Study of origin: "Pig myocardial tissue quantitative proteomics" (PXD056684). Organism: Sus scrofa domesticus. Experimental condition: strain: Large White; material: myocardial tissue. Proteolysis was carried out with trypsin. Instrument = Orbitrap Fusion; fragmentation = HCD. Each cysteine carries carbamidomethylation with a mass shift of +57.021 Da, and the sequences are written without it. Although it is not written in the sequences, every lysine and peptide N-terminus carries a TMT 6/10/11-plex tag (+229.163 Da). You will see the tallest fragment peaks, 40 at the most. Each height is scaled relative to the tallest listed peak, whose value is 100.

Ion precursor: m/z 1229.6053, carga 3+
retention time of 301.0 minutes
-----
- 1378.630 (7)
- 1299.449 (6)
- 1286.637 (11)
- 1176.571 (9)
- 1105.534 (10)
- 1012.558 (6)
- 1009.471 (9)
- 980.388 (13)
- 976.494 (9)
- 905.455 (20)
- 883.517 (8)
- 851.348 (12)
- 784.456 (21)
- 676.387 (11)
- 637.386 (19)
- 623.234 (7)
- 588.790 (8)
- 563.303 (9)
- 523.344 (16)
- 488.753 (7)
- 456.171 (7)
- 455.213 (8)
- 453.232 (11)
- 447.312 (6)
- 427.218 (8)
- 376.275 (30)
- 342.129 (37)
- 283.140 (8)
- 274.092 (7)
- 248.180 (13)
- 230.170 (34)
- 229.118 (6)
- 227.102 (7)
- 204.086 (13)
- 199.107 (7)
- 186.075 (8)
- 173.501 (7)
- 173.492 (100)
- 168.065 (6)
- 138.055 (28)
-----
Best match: ADFINDAEASDLENPEDIVINCEVFNFK 0.99
Elemental formula: C157[13C]8H250N36[15N]2O55S
Theoretical neutral mass: 3685.7864 Da
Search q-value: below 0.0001
Neutral mass: 3685.794 Da
Residues whose order the peaks leave open: A1-F3, N5-D6, S10-D11, L12-I20, N21-C22
Fragment annotation: tag ion at 230.170, internal PED at 342.129, y1 at 376.275, internal PEDI at 455.213, internal NPED at 456.171, y2 at 523.344, b3 at 563.303, y3 at 637.386, b4 at 676.387, y4 at 784.456, y5 at 883.517, b6 at 905.455, b7 at 976.494, y6 at 1012.558, b8 at 1105.534, b9 at 1176.571, y8 at 1286.637, b11 at 1378.630